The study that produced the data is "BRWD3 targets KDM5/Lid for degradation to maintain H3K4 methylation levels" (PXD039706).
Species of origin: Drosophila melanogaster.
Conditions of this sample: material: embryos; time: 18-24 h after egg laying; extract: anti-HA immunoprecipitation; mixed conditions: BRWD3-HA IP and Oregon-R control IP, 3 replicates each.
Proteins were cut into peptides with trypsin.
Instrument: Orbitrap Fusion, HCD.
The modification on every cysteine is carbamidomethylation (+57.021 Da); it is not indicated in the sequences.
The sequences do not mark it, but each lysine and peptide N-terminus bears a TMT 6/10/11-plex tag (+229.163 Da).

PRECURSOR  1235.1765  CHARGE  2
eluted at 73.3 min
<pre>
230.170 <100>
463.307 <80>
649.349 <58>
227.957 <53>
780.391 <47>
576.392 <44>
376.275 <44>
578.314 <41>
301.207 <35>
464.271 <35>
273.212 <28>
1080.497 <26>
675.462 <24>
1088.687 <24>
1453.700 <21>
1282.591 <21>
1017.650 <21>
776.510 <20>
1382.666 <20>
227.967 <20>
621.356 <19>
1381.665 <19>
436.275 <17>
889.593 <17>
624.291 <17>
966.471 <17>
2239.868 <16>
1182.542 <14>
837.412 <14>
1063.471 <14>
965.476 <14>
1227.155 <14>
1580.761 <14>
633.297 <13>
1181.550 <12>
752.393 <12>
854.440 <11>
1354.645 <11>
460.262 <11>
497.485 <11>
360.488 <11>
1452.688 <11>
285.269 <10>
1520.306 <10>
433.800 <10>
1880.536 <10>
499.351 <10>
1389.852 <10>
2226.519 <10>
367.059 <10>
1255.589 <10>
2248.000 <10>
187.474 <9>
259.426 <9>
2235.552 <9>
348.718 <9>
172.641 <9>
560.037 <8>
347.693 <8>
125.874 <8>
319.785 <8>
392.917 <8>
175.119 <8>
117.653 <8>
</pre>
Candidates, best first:
  AYNAMGQDTTVAQLTVISK (confidence 0.99)
PTMs: only the fixed ones
Formula: C102[13C]8H183N25[15N]2O34S
Mass error: +1.4 ppm
Intensity explained: 67%
Cleavages seen: 18 of 18
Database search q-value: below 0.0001
Protein: Titin (sls, Q9I7U4)
Protein's organism: Drosophila melanogaster
Residues the ladder does not order: none
Matched peaks: 376.275 is y1; 463.307 is y2; 576.392 is y3; 675.462 is y4; 776.510 is y5; 889.593 is y6; 1017.650 is y7; 1088.687 is y8; 1389.852 is y11; 301.207 is b1; 464.271 is b2; 578.314 is b3; 649.349 is b4; 780.391 is b5; 837.412 is b6; 965.476 is b7; 1080.497 is b8; 1181.550 is b9; 1282.591 is b10; 1381.665 is b11; 1452.688 is b12; 1580.761 is b13; 1063.471 is b8-NH3; 273.212 is a1; 436.275 is a2; 621.356 is a4; 752.393 is a5; 230.170 is tag ion; 966.471 is b7 isotope; 1382.666 is b11 isotope